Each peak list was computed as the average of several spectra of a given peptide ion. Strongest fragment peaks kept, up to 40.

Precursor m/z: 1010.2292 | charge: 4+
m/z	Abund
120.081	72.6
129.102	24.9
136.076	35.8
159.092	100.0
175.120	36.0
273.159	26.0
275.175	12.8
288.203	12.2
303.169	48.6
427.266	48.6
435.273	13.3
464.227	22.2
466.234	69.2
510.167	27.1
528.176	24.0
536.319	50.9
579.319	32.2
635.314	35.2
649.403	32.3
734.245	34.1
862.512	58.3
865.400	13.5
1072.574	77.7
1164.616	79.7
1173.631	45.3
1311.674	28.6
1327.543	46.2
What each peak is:
b2-H2O^2	120.08
Y immonium	136.08
W immonium	159.09
y1	175.12
y2	288.20
b4	427.27
y3	435.27
y4	536.32
y5	649.40
y7	862.51
y10	1164.62
y11	1311.67
Top candidate: KQVAPFLDFDC(+57.02)GENSAIAANNYDWFGNMNVLTFLR (confidence 0.90)
Modifications: carbamidomethylation on C11; Monoisotopic mass: 4036.8876 Da; Cleavages seen: 9 of 34; Protein's organism: Escherichia coli; Stretches of unproven order: K1-A4, P5-W24, G26-M28, N29-V30

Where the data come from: Material from Escherichia coli was analysed. Note that fragmentation was by HCD.